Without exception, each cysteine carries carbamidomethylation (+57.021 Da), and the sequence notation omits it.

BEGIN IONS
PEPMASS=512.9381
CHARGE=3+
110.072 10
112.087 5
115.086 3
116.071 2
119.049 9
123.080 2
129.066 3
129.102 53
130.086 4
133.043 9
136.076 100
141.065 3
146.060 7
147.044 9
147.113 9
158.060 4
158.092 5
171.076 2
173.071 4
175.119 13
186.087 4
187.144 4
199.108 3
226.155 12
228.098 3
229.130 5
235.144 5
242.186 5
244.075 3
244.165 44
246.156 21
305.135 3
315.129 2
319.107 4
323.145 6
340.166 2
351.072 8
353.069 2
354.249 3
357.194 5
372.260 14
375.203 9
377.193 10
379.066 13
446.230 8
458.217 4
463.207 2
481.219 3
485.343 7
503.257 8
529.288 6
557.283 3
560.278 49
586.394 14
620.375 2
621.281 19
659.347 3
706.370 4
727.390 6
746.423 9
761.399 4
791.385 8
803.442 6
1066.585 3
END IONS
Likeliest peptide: YGRPM[+15.9949]LGCTIKPK (firm, 99%)
Calculated monoisotopic mass: 1535.7952 Da; Error: -1.8 ppm; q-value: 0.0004; Protein match: Ribulose bisphosphate carboxylase large chain (cbbL, Q31NB3); Protein's organism: Synechococcus elongatus; Residues whose order the peaks leave open: Y1-R3, P4-M5
Assignments: [(136.076, "imm Y"), (129.102, "y1-H2O"), (244.165, "y2"), (621.281, "b5"), (372.260, "y3"), (586.394, "y5"), (226.155, "y2-H2O"), (377.193, "b3"), (746.423, "y6"), (133.043, "imm C(cam)"), (147.113, "y1"), (791.385, "b7"), (485.343, "y4"), (727.390, "b7-CH4SO"), (803.442, "y7"), (112.087, "imm R-NH3"), (319.107, "int GCT"), (458.217, "int GRPM[+15.9949]"), (130.086, "y1-NH3"), (557.283, "b5-CH4SO"), (354.249, "y3-H2O")]

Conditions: Species sampled: Synechococcus elongatus PCC 7942 = FACHB-805. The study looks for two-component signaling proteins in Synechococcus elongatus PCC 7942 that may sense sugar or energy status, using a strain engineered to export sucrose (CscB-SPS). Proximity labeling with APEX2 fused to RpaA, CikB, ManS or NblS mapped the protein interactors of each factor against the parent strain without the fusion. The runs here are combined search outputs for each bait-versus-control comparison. Conditions of this sample: strain: PCC 7942; material: cells; genotype: sucrose export strain (CscB-SPS); extract: streptavidin-enriched biotinylated proteins; comparison: CikB-APEX2 bait versus parent strain without fusion. Proteins were cut into peptides with trypsin. Instrument | Q Exactive. The software merged each recognised isotope cluster into one peak at charge 1.